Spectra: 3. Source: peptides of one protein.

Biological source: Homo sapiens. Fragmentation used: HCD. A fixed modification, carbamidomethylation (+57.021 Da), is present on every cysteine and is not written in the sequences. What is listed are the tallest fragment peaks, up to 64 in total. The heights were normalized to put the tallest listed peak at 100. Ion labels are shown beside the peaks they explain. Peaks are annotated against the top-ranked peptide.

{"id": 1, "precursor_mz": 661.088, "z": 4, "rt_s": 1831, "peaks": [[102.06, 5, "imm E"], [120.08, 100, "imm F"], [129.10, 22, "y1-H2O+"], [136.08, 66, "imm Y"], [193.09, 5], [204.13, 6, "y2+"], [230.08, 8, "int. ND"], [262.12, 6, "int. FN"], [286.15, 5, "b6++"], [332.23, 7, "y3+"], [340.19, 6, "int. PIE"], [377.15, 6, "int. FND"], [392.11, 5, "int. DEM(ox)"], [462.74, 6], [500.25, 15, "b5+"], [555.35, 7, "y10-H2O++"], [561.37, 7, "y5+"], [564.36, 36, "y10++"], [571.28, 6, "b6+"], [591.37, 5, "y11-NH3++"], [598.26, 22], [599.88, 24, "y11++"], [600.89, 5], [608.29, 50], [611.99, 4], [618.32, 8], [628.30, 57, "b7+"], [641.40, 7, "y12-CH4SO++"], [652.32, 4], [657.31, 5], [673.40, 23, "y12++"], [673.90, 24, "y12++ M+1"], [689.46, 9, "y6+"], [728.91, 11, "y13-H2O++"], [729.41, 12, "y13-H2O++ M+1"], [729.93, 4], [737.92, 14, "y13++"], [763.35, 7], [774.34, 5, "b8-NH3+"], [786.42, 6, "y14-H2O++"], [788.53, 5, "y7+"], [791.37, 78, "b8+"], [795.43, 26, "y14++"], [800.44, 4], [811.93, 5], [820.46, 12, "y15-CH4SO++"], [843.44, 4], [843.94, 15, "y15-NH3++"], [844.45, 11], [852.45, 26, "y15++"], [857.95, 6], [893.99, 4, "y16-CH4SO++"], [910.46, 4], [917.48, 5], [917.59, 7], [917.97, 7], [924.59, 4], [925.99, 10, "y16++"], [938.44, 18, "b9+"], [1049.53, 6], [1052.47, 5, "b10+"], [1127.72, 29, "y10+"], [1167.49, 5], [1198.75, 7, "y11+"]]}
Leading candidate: KAANDAGYFNDEM(ox)APIEVKTKKGK, probability 99%

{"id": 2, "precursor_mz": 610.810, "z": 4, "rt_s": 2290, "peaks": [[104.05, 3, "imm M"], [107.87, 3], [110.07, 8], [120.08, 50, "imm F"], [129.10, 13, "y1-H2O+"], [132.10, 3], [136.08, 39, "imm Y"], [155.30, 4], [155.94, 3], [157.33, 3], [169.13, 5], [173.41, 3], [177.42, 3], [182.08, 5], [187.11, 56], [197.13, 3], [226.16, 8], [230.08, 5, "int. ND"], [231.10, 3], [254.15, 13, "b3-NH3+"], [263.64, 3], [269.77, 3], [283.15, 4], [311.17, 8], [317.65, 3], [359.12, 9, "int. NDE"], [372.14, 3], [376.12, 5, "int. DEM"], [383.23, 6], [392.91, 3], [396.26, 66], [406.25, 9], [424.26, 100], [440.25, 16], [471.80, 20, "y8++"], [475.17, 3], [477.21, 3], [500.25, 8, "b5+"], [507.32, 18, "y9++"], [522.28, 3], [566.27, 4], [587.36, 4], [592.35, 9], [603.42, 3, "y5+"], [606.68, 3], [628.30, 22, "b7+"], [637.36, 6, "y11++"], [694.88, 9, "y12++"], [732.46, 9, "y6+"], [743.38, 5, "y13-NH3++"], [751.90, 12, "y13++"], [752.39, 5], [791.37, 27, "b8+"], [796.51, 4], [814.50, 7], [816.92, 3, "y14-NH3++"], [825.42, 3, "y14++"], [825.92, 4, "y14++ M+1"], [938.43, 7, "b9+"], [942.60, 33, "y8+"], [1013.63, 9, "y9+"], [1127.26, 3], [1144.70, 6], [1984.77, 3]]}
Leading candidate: KAANDAGYFNDEMAPIEVKTKK, probability 99%

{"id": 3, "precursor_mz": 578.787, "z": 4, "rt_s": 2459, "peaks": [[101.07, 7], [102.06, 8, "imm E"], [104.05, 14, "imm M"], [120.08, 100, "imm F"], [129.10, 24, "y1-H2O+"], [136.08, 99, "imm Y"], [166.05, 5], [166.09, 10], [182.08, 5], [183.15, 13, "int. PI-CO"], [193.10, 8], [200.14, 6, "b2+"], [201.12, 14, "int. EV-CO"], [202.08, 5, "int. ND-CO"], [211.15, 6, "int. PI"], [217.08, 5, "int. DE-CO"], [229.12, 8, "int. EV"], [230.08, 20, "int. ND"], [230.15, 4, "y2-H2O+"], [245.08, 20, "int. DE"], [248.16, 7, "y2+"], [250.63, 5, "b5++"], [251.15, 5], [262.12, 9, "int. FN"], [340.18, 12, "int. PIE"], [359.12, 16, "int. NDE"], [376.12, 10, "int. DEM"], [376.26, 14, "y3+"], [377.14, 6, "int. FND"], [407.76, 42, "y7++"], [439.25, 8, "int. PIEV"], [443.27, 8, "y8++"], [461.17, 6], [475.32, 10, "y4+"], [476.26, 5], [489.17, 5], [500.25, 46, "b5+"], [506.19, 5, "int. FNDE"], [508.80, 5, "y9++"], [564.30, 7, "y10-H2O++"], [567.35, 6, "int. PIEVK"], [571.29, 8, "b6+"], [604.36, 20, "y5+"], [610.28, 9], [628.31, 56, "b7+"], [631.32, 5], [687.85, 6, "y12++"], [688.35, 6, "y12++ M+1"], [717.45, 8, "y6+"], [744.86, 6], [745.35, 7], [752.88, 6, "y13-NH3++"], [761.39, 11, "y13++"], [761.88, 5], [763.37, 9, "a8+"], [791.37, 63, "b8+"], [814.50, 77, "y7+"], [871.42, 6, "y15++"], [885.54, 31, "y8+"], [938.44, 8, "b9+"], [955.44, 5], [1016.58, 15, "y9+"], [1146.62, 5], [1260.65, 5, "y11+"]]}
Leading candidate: KAANDAGYFNDEMAPIEVKTK, probability 99%

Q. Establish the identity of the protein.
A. 3-ketoacyl-CoA thiolase, mitochondrial (ACAA2, P42765).

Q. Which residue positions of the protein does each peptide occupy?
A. KAANDAGYFNDEMAPIEVKTK (191-211), KAANDAGYFNDEMAPIEVKTKK (191-212), KAANDAGYFNDEMAPIEVKTKKGK (191-214).

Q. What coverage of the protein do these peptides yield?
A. Residues covered: 24; residues in the protein: 397; coverage: 6%.